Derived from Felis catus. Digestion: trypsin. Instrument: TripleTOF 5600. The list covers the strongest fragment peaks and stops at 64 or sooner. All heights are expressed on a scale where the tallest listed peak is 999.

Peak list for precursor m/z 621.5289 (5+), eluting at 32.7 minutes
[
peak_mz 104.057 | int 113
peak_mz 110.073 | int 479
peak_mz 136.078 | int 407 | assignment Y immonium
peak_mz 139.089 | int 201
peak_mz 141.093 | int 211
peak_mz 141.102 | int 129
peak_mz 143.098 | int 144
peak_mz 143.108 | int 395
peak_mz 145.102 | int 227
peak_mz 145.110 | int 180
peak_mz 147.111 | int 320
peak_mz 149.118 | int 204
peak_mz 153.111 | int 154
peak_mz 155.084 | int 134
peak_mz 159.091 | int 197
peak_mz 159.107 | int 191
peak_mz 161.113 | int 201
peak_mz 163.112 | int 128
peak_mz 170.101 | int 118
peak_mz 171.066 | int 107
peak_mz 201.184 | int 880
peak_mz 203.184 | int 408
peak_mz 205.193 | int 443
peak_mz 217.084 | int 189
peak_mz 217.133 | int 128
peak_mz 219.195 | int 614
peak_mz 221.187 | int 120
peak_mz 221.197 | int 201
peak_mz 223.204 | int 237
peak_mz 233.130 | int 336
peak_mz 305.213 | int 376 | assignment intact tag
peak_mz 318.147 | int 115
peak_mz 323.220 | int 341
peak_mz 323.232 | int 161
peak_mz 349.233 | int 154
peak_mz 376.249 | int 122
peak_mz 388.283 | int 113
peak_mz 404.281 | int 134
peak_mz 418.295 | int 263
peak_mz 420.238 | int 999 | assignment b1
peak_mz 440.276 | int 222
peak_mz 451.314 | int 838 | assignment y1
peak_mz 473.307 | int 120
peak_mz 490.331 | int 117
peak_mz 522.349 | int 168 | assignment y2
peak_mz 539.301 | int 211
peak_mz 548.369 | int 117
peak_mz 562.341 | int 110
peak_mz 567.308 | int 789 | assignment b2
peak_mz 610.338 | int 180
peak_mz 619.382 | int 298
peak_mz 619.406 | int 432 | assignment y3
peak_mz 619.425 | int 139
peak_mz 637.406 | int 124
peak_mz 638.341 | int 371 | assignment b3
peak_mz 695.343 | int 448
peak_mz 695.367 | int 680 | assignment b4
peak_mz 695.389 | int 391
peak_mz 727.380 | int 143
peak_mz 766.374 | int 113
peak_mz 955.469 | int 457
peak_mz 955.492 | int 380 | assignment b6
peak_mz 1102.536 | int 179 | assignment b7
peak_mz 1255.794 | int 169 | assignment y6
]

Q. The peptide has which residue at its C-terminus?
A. K (lysine).

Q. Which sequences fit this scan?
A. {"[+304.2054]-DFAGPYFVSEDNMAFGK[+304.2054]PAK[+304.2054]": "99%"}